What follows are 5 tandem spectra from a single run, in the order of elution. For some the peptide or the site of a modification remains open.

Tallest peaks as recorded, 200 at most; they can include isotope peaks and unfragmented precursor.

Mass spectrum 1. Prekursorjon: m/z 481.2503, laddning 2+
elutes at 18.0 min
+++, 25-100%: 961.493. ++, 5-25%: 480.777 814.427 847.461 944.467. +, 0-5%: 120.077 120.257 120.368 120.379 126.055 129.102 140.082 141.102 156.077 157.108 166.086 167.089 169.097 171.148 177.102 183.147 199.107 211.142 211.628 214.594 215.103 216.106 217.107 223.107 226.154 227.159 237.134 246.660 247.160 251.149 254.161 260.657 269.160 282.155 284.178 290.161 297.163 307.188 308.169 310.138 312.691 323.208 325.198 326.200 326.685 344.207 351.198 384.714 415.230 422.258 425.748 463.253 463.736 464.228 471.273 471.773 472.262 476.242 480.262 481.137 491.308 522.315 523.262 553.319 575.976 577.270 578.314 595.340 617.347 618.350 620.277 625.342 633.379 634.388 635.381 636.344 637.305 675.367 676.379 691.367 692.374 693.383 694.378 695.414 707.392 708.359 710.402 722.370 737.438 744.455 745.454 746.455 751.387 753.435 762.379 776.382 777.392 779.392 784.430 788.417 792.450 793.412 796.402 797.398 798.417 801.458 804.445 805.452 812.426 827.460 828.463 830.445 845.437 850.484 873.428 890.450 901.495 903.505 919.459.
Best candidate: APRNRGSGF
Confidence: 60%
Matched peaks: 141.102 is a2; 166.086 is y1; 167.089 is y1 13C; 169.097 is b2; 223.107 is y2; 307.188 is b3-H2O; 308.169 is b3-NH3; 310.138 is y3; 325.198 is b3; 326.200 is b3 13C; 326.685 is b6++; 523.262 is y5; 578.314 is b5-NH3; 595.340 is b5; 620.277 is y6-NH3; 637.305 is y6; 722.370 is b7-NH3; 776.382 is y7-NH3; 779.392 is b8-NH3; 793.412 is y7; 796.402 is b8; 797.398 is b8 13C; 873.428 is y8-NH3; 890.450 is y8; 961.493 is p

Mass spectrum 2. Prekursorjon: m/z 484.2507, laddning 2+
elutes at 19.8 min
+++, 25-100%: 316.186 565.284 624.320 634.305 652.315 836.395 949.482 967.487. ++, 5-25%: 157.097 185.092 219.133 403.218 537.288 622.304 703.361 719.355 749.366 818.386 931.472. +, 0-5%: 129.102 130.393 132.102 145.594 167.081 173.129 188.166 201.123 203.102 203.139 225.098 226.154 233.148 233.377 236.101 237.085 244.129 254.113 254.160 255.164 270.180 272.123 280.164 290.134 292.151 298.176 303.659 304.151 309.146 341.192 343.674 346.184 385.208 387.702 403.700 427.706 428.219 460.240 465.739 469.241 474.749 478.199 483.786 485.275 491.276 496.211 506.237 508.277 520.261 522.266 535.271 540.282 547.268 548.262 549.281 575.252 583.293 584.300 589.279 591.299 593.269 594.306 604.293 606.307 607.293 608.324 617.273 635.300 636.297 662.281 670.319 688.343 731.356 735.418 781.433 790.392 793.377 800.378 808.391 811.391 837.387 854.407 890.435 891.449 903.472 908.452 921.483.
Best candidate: RPSSHSPSL
Confidence: 99%
Matched peaks: 132.102 is y1; 157.097 is internal-PS-CO; 167.081 is internal-PS-H2O; 185.092 is internal-PS; 201.123 is y2-H2O; 219.133 is y2; 225.098 is internal-SH; 254.113 is internal-PSS-H2O; 254.160 is b2; 255.164 is b2 13C; 272.123 is internal-PSS; 298.176 is y3-H2O; 316.186 is y3; 341.192 is b3; 385.208 is y4-H2O; 403.218 is y4; 496.211 is internal-PSSHS; 522.266 is y5-H2O; 537.288 is a5; 547.268 is b5-H2O; 565.284 is b5; 593.269 is internal-PSSHSP; 624.320 is a6; 634.305 is b6-H2O; 652.315 is b6; 731.356 is b7-H2O; 749.366 is b7; 793.377 is y8-H2O; 811.391 is y8; 818.386 is b8-H2O; 836.395 is b8; 967.487 is p

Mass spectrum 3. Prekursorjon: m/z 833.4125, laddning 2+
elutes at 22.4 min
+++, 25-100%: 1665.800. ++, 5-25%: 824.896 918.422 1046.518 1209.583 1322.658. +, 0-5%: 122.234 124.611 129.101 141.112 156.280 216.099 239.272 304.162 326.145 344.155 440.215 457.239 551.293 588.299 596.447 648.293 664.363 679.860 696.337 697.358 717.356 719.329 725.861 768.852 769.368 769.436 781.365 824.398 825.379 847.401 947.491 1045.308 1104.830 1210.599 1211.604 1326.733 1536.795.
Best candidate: NTQIYKAQAQTDRE
Confidence: 99%
Matched peaks: 216.099 is b2; 304.162 is y2; 326.145 is b3-H2O; 344.155 is b3; 440.215 is b4-NH3; 457.239 is b4; 648.293 is y5; 717.356 is y12-NH3++; 719.329 is y6; 725.861 is y12++; 824.398 is p-H2O++; 824.896 is p-NH3++; 918.422 is y8; 947.491 is b8; 1046.518 is y9; 1209.583 is y10; 1322.658 is y11

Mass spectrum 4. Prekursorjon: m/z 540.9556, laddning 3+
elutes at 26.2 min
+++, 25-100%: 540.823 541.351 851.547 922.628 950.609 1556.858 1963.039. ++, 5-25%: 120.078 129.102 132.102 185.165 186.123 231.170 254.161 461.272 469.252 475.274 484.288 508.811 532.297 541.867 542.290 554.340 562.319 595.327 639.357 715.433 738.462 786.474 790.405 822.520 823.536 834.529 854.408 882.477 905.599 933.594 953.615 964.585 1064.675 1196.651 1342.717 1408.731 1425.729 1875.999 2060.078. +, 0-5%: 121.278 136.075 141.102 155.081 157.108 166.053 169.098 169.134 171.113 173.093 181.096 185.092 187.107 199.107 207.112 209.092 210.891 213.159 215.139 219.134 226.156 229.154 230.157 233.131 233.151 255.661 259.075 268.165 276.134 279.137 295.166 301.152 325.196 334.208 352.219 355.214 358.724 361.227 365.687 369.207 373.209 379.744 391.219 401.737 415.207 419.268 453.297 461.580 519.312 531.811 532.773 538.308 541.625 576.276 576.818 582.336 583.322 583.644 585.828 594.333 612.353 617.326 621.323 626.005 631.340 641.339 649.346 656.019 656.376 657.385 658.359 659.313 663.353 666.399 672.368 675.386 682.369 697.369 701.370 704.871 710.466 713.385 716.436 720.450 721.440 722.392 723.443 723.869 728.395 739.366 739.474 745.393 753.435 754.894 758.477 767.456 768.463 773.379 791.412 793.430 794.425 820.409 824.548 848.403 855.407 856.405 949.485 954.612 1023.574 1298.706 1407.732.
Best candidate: TPRNIGKDGKFQM(+15.99)L
Confidence: 90%
Matched peaks: 120.078 is immonium F; 132.102 is y1; 171.113 is a2; 181.096 is b2-H2O; 199.107 is b2; 215.139 is y2-CH4SO; 279.137 is y2; 469.252 is b4; 554.340 is a5; 582.336 is b5; 639.357 is b6; 663.353 is b12-NH3++; 675.386 is y6-CH4SO; 767.456 is b7; 768.463 is b7 13C; 790.405 is y7-CH4SO; 791.412 is y7-CH4SO 13C; 854.408 is y7; 855.407 is y7 13C; 882.477 is b8; 1196.651 is b11-H2O; 1342.717 is b12

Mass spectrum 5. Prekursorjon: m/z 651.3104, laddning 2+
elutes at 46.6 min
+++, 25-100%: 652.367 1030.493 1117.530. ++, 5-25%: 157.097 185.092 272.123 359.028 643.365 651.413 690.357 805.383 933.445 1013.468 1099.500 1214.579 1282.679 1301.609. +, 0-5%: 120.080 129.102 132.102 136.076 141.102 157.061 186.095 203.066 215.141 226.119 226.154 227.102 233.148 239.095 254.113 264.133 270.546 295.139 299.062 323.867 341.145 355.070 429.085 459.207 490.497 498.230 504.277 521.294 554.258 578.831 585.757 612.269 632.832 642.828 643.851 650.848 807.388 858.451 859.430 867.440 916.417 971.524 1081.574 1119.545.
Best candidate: SPSPQDWRDTL
Confidence: 99%
Matched peaks: 132.102 is y1; 157.097 is a2; 185.092 is b2; 186.095 is b2 13C; 215.141 is y2-H2O; 226.119 is internal-PQ; 233.148 is y2; 254.113 is b3-H2O; 272.123 is b3; 341.145 is internal-PQD; 504.277 is y4; 585.757 is b10++; 690.357 is y5; 805.383 is y6; 916.417 is y7-NH3; 933.445 is y7; 1013.468 is y8-NH3; 1030.493 is y8; 1117.530 is y9; 1214.579 is y10; 1301.609 is p

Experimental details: Taxonomy: Homo sapiens. Recorded for this sample: strain: C1R.B*07:02; material: B-lymphoblastoid cells; genotype: transfected with HLA-B*07:02; treatment: uninfected; extract: HLA class I peptides immunopurified with W6/32 antibody; fraction: pool 7. The experiment did not involve protease digestion of the sample. Measurements were performed with Q Exactive as the instrument.